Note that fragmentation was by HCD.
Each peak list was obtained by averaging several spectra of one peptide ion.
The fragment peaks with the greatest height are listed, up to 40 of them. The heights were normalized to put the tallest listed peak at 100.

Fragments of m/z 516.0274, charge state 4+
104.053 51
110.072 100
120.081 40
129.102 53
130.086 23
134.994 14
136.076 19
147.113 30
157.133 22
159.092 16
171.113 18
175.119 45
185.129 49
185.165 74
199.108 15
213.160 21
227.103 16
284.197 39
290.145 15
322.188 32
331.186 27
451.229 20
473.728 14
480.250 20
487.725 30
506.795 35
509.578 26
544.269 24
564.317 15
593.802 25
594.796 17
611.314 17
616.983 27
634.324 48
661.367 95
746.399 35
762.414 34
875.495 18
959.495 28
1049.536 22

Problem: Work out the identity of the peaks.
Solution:
175.119 y1
322.188 y2
451.229 y3
564.317 y4
661.367 y5
331.186 y5++
762.414 y6
875.495 y7
616.983 y15+++
213.160 b2
1049.536 b9
593.802 b10++
185.165 a2
171.113 int(TP-CO)
199.108 int(TP)
110.072 Imm-H
120.081 Imm-F

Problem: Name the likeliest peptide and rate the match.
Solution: VIHRGEEEVHLTPIEFR [secure, 99%]

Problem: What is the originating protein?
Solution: KDP operon transcriptional regulatory protein KdpE (kdpE, P21866), residues 142 to 158.